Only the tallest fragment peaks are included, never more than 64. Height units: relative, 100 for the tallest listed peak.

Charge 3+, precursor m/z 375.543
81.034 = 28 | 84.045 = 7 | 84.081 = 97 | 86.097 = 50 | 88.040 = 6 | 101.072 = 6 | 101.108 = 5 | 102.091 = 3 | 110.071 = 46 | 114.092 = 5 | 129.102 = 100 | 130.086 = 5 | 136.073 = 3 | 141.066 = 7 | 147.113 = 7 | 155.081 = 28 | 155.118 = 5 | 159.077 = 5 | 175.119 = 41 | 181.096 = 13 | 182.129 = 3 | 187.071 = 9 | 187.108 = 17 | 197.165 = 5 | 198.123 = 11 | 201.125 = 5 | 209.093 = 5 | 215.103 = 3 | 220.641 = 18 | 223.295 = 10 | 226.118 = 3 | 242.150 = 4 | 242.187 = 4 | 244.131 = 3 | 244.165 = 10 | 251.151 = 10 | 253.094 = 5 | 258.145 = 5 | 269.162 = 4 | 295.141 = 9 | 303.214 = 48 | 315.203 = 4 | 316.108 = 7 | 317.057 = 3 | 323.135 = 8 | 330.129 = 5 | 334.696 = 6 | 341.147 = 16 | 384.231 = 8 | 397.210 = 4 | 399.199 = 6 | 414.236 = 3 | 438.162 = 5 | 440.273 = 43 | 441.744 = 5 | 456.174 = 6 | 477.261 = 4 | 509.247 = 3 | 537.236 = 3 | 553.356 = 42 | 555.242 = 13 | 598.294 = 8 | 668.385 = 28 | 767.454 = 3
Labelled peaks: y1 +R 175.119 | y2 +K 303.214 | y3 +H 440.273 | y3²⁺ 220.641 | y4 +L 553.356 | y5 +D 668.385 | y5²⁺ 334.696 | y6 +V 767.454 | y6²⁺ 384.231 | y7²⁺ +D 441.744 | y8²⁺ +A 477.261 | b2-NH3 226.118 | b3-NH3 341.147 | b5-NH3 555.242 | int. AD-CO 159.077 | int. AD 187.071 | int. DV-CO 187.108 | int. DV 215.103 | int. LH 251.151 | int. DVD 330.129 | Imm-K-NH3 84.081 | Imm-L/I 86.097 | Imm-D 88.040 | Imm-K 101.108 | Imm-H 110.071
First choice: [+43.0058]-KADVDLHKR
Conf.: leaning

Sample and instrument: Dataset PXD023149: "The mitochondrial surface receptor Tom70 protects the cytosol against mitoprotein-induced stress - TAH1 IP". Organism of origin: Saccharomyces cerevisiae. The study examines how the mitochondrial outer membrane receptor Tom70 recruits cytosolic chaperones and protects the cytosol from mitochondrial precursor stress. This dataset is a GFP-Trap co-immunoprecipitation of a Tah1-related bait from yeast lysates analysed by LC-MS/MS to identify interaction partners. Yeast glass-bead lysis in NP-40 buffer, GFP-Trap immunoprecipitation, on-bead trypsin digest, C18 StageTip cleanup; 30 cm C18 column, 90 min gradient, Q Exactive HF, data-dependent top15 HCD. The sample: material: cell lysate; extract: GFP-Trap immunoprecipitate. Proteins were digested with trypsin. The mass spectrometer used for acquisition was Q Exactive HF. Multiply charged fragments may be listed at their singly charged m/z, since the data were charge-deconvoluted.